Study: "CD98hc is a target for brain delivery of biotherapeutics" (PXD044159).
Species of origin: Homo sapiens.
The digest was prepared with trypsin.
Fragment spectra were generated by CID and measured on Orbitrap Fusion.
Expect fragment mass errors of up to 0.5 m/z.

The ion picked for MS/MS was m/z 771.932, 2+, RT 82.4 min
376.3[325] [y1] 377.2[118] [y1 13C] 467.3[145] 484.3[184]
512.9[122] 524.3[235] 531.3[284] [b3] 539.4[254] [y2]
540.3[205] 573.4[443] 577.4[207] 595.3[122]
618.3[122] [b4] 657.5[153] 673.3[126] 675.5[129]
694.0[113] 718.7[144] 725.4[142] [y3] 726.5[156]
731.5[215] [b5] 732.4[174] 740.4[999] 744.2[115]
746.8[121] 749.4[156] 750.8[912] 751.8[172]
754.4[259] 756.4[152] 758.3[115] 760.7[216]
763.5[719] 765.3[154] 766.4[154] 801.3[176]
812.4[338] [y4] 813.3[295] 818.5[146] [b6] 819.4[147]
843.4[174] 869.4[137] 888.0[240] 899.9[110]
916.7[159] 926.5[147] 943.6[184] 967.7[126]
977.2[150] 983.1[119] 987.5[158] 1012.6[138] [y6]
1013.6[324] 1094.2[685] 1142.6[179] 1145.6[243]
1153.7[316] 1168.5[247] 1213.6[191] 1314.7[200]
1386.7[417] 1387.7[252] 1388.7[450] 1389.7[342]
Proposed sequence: [TMT6plex]-TAESLSWYK[TMT6plex]
Chance of being right: 80%
Could also be: none
Precursor neutral mass: 1541.849 Da